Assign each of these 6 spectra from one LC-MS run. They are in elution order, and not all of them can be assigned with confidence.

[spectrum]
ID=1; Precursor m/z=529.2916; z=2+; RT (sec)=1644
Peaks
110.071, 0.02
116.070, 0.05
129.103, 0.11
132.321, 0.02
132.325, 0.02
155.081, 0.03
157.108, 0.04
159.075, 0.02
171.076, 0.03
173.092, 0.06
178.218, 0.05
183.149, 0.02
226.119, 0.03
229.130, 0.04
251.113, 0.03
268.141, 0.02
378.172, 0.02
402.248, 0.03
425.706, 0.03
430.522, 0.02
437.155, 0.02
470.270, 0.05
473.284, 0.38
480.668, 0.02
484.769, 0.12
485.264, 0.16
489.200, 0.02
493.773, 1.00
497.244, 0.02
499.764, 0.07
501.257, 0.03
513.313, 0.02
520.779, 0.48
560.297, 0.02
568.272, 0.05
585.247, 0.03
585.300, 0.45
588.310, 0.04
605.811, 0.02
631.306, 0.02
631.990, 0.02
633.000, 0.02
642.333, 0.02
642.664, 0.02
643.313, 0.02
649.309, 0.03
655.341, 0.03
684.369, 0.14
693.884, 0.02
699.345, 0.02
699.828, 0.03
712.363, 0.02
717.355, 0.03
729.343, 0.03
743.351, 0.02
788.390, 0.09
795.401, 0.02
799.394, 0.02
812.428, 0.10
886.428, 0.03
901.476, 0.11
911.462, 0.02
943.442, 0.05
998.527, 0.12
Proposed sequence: RLAEDVQRA
Probability correct: 99%
Molecular formula: C43H76N16O15
Calculated mass: 1056.5676 Da
Explained intensity: 44%
Bond coverage: 8 of 8
Identified fragments:
m/z 473.284: y(4)
m/z 588.310: y(5)
m/z 717.355: y(6)
m/z 788.390: y(7)
m/z 901.476: y(8)
m/z 470.270: b(4)
m/z 585.300: b(5)
m/z 684.369: b(6)
m/z 812.428: b(7)
m/z 484.769: b(8)++
m/z 229.130: y(2)-NH3
m/z 699.345: y(6)-H2O
m/z 568.272: b(5)-NH3
m/z 795.401: b(7)-NH3
m/z 520.779: parent-NH3++

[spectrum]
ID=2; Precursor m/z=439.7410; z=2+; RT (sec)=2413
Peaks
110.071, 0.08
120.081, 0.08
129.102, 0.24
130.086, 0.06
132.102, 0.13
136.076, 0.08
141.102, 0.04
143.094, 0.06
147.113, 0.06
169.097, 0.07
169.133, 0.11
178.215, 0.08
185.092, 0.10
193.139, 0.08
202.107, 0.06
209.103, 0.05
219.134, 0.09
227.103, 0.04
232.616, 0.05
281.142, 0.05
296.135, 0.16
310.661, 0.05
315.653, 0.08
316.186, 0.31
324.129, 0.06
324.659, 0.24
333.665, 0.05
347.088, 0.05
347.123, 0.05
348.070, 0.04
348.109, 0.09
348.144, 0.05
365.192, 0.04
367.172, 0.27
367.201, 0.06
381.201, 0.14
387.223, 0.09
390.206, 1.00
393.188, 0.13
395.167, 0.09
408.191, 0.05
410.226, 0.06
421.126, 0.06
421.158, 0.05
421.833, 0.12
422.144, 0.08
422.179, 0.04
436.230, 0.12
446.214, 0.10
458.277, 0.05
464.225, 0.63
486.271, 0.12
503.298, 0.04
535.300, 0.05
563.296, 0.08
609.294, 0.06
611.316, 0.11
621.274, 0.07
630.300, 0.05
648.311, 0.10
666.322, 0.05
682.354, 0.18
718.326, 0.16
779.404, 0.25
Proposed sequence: VPASHAPSL
Probability correct: 99%
Molecular formula: C39H63N11O12
Calculated mass: 877.4658 Da
Explained intensity: 53%
Bond coverage: 7 of 8
Identified fragments:
m/z 132.102: y(1)
m/z 219.134: y(2)
m/z 316.186: y(3)
m/z 387.223: y(4)
m/z 611.316: y(6)
m/z 682.354: y(7)
m/z 779.404: y(8)
m/z 390.206: y(8)++
m/z 563.296: b(6)
m/z 381.201: y(8)-H2O++
m/z 365.192: b(8)-H2O++
m/z 169.133: a(2)
m/z 535.300: a(6)
m/z 296.135: int(ASH)
m/z 367.172: int(ASHA)
m/z 393.188: int(PASH)
m/z 464.225: int(PASHA)
m/z 110.071: immonium H

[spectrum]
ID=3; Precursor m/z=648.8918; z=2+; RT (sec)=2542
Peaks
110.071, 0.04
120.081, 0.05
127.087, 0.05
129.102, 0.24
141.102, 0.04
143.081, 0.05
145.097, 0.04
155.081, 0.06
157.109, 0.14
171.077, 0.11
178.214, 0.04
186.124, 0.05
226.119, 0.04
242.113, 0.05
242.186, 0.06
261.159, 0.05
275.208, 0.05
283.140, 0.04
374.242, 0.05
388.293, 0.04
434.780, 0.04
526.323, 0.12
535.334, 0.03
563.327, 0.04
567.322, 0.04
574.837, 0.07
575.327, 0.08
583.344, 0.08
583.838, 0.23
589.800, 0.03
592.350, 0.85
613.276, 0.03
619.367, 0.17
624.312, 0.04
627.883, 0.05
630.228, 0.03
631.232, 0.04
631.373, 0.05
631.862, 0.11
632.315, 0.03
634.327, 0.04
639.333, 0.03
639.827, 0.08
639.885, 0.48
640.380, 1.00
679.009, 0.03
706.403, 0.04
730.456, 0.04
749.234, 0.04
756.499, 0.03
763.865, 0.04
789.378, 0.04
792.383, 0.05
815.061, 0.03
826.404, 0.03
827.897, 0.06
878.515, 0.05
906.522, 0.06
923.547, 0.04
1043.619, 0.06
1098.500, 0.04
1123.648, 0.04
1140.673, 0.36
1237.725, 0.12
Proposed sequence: RPALERSLKNL
Probability correct: 99%
Molecular formula: C56H101N19O16
Calculated mass: 1295.7674 Da
Explained intensity: 39%
Bond coverage: 6 of 10
Identified fragments:
m/z 374.242: y(3)
m/z 730.456: y(6)
m/z 1043.619: y(9)
m/z 1140.673: y(10)
m/z 567.322: b(5)
m/z 923.547: b(8)
m/z 526.323: b(9)++
m/z 583.344: b(10)++
m/z 1123.648: y(10)-NH3
m/z 706.403: b(6)-NH3
m/z 906.522: b(8)-NH3
m/z 574.837: b(10)-NH3++
m/z 639.885: parent-H2O++
m/z 640.380: parent-NH3++

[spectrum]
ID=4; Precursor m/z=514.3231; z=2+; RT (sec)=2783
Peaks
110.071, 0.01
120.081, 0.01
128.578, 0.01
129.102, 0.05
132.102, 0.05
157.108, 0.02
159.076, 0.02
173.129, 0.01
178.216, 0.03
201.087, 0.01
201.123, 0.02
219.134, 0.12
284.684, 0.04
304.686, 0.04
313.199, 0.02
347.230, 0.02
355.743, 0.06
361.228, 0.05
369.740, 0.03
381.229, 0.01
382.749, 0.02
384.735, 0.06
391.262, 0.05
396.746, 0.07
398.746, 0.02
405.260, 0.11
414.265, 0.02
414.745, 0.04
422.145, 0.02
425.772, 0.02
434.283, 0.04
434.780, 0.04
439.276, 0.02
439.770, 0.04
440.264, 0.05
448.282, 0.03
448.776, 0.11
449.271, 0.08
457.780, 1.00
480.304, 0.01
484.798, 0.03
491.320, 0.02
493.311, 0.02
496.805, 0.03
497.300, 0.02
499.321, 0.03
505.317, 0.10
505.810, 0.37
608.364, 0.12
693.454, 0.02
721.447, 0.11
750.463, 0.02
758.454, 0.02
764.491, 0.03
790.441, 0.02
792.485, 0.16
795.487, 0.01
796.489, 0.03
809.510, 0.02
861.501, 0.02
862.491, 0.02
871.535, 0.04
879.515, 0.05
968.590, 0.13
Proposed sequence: unassigned

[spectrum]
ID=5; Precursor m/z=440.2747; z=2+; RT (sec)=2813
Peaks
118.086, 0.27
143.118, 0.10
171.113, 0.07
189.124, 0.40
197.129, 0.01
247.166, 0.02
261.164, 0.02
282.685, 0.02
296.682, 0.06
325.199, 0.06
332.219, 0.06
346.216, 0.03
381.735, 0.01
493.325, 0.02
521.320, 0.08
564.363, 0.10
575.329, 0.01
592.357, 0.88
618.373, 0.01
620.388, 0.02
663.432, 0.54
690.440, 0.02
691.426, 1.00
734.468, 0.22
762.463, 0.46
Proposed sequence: APRPVAVAV
Probability correct: 75%
Close rivals: PVRAPAVAV (20%)
The evidence is split between these peptides.
Identified fragments for the first candidate:
m/z 118.086: y(1)
m/z 189.124: y(2)
m/z 325.199: b(3)
m/z 521.320: b(5)
m/z 261.164: b(5)++
m/z 592.357: b(6)
m/z 296.682: b(6)++
m/z 691.426: b(7)
m/z 346.216: b(7)++
m/z 762.463: b(8)
m/z 381.735: b(8)++
m/z 171.113: y(2)-H2O
m/z 575.329: b(6)-NH3
m/z 493.325: a(5)
m/z 564.363: a(6)
m/z 663.432: a(7)
m/z 734.468: a(8)
m/z 197.129: int(PV)
m/z 620.388: int(PRPVAV)

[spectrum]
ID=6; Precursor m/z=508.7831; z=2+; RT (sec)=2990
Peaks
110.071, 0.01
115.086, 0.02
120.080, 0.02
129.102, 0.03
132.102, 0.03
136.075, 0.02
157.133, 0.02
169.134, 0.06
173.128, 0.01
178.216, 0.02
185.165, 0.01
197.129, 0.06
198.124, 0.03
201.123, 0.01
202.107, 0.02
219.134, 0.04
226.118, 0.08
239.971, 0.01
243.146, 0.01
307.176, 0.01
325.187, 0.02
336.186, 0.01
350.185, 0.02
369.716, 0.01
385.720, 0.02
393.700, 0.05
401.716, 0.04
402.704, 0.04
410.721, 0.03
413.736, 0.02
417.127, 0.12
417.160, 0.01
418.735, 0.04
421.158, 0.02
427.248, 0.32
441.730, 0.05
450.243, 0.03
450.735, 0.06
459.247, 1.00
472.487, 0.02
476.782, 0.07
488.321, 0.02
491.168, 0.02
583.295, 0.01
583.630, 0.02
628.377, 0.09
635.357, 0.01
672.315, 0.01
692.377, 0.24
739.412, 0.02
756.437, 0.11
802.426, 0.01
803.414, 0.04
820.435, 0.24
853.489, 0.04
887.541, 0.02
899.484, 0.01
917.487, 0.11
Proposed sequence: VPQGM(ox)RISL
Probability correct: 99%
Molecular formula: C43H77N13O13S
Calculated mass: 1015.5485 Da
Explained intensity: 79%
Bond coverage: 7 of 8
Identified fragments:
m/z 132.102: y(1)
m/z 219.134: y(2)
m/z 488.321: y(4)
m/z 635.357: y(5)
m/z 692.377: y(6)
m/z 820.435: y(7)
m/z 410.721: y(7)++
m/z 917.487: y(8)
m/z 459.247: y(8)++
m/z 197.129: b(2)
m/z 325.187: b(3)
m/z 201.123: y(2)-H2O
m/z 628.377: y(6)-CH4SO
m/z 756.437: y(7)-CH4SO
m/z 802.426: y(7)-H2O
m/z 803.414: y(7)-NH3
m/z 401.716: y(7)-H2O++
m/z 853.489: y(8)-CH4SO
m/z 899.484: y(8)-H2O
m/z 427.248: y(8)-CH4SO++
m/z 450.243: y(8)-H2O++
m/z 450.735: y(8)-NH3++
m/z 307.176: b(3)-H2O
m/z 169.134: a(2)
m/z 476.782: parent-CH4SO++
m/z 198.124: int(PQ-CO)
m/z 226.118: int(PQ)

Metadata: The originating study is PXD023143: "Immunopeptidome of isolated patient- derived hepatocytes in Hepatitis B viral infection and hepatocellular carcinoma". Source species: Homo sapiens. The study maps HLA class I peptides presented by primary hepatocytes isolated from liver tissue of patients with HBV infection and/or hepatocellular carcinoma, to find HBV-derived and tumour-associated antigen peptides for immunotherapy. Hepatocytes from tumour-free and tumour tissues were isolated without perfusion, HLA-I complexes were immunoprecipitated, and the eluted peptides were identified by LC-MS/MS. Conditions of this sample: extract: HLA-I bound peptides (immunoprecipitation). The workflow contained no protease digestion step. Acquisition: HCD on Orbitrap Fusion Lumos.